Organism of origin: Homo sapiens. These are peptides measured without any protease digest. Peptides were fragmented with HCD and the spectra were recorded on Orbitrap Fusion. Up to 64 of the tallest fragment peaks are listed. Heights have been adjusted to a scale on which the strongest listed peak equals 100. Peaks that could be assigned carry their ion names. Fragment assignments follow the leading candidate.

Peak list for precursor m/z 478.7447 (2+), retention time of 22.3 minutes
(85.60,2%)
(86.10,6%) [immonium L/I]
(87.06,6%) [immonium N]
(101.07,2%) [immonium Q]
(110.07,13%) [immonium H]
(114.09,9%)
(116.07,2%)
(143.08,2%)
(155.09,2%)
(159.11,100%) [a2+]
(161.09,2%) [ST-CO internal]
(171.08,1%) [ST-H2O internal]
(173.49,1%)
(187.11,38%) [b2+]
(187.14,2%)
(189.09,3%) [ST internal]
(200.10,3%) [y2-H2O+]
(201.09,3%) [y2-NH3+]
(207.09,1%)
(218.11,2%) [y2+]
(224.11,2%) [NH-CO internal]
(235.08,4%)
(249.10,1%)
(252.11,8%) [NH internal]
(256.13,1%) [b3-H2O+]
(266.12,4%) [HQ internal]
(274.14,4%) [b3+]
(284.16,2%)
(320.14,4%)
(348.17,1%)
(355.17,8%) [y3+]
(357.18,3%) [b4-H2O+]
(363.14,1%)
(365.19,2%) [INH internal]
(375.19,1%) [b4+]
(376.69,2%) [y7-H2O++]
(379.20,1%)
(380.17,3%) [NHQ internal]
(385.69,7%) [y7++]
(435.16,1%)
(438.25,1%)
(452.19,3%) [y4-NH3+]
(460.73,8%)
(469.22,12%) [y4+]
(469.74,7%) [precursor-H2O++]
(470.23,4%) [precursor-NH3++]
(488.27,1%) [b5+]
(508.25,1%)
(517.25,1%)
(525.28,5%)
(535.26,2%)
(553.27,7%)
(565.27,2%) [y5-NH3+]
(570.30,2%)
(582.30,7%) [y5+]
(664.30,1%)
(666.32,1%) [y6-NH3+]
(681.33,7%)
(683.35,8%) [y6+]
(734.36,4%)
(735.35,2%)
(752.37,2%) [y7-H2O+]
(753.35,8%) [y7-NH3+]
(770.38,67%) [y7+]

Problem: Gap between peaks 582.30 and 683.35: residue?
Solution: Measured gap 101.05 versus residue mass 101.05: a match to threonine (T).

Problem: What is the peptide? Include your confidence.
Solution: SVSTINHQA (confidence 99%)